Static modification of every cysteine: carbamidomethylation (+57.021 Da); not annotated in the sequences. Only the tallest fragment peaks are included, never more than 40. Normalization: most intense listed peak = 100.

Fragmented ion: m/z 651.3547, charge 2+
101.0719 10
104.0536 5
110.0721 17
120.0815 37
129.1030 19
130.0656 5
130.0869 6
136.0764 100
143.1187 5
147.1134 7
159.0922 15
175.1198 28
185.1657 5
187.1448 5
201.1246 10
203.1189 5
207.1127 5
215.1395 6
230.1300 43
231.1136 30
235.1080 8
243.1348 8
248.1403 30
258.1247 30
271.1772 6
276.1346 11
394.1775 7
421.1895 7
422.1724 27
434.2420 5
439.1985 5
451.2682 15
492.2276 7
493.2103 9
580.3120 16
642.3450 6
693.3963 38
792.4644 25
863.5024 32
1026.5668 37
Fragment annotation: y1 +R (175.1198); y3 +YL (451.2682); y4 +E (580.3120); y5 +I (693.3963); y6 +V (792.4644); y7 +A (863.5024); y8 +Y (1026.5668); b2 +QF (276.1346); b3 +Y (439.1985); y2-NH3 (271.1772); y3-NH3 (434.2420); b2-H2O (258.1247); b3-H2O (421.1895); b3-NH3 (422.1724); b4-H2O (492.2276); b4-NH3 (493.2103); a1 (101.0719); a2 (248.1403); p-H2O^2 (642.3450); int(YA-CO) (207.1127); int(IE-CO) (215.1395); int(YA) (235.1080); int(IE) (243.1348); imm F (120.0815); imm Y (136.0764)
Peptide call: QFYAVIEYLR
How sure: 0.90
Runners-up: -
Formula: C63H92N14O16
Mass error: +10.2 ppm
Share of listed intensity explained: 74%
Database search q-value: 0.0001
Residues the ladder does not order: Q1-F2, Y8-L9

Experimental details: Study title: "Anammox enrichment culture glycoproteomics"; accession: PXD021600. Species in the dataset: Candidatus Kuenenia stuttgartensis and Candidatus Brocadia sapporoensis. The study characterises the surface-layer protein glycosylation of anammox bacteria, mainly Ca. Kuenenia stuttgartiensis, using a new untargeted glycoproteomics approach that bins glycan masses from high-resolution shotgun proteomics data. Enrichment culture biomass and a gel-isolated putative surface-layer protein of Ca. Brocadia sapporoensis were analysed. Sample conditions: material: enrichment culture biomass. The proteins had been digested by trypsin. Spectra from Q Exactive, fragmentation method HCD.